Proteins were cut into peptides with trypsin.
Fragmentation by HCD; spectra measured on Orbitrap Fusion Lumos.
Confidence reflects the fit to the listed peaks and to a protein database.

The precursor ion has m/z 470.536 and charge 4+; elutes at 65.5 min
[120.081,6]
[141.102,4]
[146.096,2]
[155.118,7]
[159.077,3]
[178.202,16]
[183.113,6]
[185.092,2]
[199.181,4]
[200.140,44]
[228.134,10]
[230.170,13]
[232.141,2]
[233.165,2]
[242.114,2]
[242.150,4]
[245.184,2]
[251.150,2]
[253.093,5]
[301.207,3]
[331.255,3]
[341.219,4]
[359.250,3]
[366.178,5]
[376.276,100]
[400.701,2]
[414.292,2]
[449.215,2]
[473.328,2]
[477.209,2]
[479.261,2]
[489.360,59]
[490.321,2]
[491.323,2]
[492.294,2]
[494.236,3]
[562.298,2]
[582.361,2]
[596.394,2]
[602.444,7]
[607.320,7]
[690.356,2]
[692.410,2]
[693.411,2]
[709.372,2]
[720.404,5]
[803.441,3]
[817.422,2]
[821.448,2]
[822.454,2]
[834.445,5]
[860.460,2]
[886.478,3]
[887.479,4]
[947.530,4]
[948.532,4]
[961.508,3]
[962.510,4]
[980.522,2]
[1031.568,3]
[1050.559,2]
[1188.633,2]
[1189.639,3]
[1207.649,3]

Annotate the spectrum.
* 376.28 = y1
* 489.36 = y2
* 245.18 = y2(2+)
* 602.44 = y3
* 228.13 = b2
* 341.22 = b3
* 582.36 = b5
* 834.45 = b7
* 947.53 = b8
* 359.25 = y1-NH3
* 817.42 = b7-NH3
* 1188.63 = b11-H2O
* 200.14 = a2
* 159.08 = int. TG
* 242.15 = int. LQ
* 251.15 = int. LH
* 253.09 = int. HD
* 366.18 = int. LHD
* 479.26 = int. LHDL
* 492.29 = int. LQLH
* 494.24 = int. QLHD
* 230.17 = whole tag
* 948.53 = b8+i

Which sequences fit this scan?
NILQLHDLTTGALLK(+229.16) (0.99)

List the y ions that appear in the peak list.
y1, y2 and y3.

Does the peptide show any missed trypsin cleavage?
None.

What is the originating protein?
Prolyl endopeptidase (Prep, Q9QUR6), residues 359 to 373.

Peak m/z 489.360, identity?
m/z 489.360 is due to y2, that is, the last 2 residues (LK), charge 1+.